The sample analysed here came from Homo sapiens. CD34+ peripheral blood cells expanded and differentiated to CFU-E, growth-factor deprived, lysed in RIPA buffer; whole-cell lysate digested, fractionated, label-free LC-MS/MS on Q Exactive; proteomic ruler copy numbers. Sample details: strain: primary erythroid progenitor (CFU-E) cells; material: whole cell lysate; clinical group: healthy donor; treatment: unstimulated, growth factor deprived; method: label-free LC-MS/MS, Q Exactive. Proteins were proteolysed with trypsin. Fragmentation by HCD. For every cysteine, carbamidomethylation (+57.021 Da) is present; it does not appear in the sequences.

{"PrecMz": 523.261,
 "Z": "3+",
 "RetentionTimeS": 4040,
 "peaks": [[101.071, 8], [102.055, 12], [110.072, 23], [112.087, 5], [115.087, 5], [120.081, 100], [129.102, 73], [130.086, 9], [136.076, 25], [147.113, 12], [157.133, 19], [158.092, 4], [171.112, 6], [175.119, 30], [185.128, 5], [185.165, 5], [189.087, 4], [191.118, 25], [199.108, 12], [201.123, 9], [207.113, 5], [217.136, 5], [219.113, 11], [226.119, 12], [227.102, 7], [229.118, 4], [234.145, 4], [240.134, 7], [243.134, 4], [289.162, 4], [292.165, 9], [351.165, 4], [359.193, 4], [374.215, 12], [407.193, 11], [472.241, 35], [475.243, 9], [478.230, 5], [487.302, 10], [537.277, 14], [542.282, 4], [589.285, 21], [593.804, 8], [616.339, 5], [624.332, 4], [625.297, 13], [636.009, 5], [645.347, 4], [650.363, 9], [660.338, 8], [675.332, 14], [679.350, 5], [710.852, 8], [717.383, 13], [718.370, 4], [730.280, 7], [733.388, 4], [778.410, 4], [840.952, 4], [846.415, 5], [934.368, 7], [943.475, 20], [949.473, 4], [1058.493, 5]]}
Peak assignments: 175.12 (y1 +R), 289.16 (y2 +N), 475.24 (y3 +W), 589.29 (y4 +N), 717.38 (y5 +K), 359.19 (y5^2), 846.42 (y6 +E), 943.48 (y7 +P), 472.24 (y7^2), 1058.49 (y8 +D), 593.80 (y9^2 +K), 675.33 (y10^2 +Y), 710.85 (y11^2 +A), 219.11 (b2 +FA), 625.30 (b5 +YKD), 158.09 (y1-NH3), 191.12 (a2), 199.11 (internal-PE-CO), 227.10 (internal-PE), 292.17 (internal-YK), 407.19 (internal-YKD), 478.23 (internal-AYKD), 102.06 (Imm-E), 112.09 (Imm-R-NH3), 120.08 (Imm-F), 136.08 (Imm-Y)
Call: FAYKDPEKNWNR
Confidence in the match: very strong, 99%
Mods: none | Chemical formula: C72H102N20O20 | Monoisotopic mass: 1566.7579 Da | Explained intensity: 55% | Protein: Structural maintenance of chromosomes protein 2 (SMC2, O95347) | Location: 508-519 | Stretches of unproven order: none